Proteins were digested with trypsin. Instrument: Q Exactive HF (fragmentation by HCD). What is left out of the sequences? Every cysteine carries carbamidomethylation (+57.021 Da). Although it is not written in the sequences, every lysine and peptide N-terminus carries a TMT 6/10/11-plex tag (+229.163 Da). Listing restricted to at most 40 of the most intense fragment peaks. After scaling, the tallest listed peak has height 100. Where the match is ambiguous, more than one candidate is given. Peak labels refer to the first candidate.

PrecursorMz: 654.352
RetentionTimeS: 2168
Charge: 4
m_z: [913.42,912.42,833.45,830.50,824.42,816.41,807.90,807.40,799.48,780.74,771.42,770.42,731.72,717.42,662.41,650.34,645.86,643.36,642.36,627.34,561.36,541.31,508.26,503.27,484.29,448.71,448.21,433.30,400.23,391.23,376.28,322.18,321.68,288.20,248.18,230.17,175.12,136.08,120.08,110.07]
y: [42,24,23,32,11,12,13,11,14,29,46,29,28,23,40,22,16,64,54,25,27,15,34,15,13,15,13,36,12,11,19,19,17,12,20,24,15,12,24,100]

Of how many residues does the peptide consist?
The peptide has 19 residues.

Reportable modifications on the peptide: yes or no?
No reportable modification.

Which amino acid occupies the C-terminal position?
K, lysine.

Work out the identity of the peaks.
m/z 110.07: imm. H
m/z 662.41: y4
m/z 433.30: y2
m/z 830.50: b5
m/z 561.36: y3
m/z 230.17: whole tag
m/z 717.42: b4
m/z 376.28: y1
m/z 645.86: y10²⁺
m/z 541.31: b7²⁺
m/z 807.90: b12-NH3²⁺
m/z 484.29: b6²⁺
m/z 400.23: y5²⁺
m/z 816.41: b12²⁺
m/z 136.08: imm. Y
m/z 807.40: b12-H2O²⁺
m/z 824.42: y13²⁺
m/z 391.23: y5-H2O²⁺

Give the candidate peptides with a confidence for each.
LCLTLHNNEGSYLAHTQGK
Estimated probability: 99%
Alternative assignments: nothing close

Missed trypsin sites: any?
There are none.

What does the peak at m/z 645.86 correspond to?
The identity of the m/z 645.86 peak is y10²⁺: the last 10 residues (GSYLAHTQGK), charge 2+.